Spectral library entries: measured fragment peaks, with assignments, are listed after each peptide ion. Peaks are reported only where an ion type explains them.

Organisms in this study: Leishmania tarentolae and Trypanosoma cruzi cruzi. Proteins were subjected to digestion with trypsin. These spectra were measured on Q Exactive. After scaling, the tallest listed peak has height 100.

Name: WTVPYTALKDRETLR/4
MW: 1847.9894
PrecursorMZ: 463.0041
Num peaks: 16
136.076 38 immonium Y
159.091 64 immonium W
175.119 36 y1
337.700 15 y5++
395.214 12 y6++
459.264 18 y7++
488.271 43 y12+++
488.605 55 y12+++ 13C
515.803 29 y8++
551.323 42 y9++
551.821 49 y9++ 13C
593.335 11 y10-NH3++
601.845 86 y10++
683.378 83 y11++
731.904 100 y12++
772.391 12 y6-NH3
Assignment confidence: secure

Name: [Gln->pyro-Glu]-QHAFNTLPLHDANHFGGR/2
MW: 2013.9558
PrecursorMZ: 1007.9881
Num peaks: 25
175.118 8 y1
249.098 11 b2
289.161 6 y3
320.135 26 b3
439.205 7 a4
467.204 10 b4
573.290 5 y5
581.245 18 b5
664.282 43 b6-H2O
682.292 17 b6
687.332 4 y6
758.368 17 y7
774.879 4 y14++
777.364 13 b7-H2O
795.375 5 b7
873.395 10 y8
992.448 3 y9-H2O
999.474 25 parent-NH3++
1005.502 3 b9
1010.454 13 y9
1203.562 8 y11-NH3
1220.592 100 y11
1333.677 13 y12
1434.730 7 y13
1548.754 7 y14
Assignment confidence: secure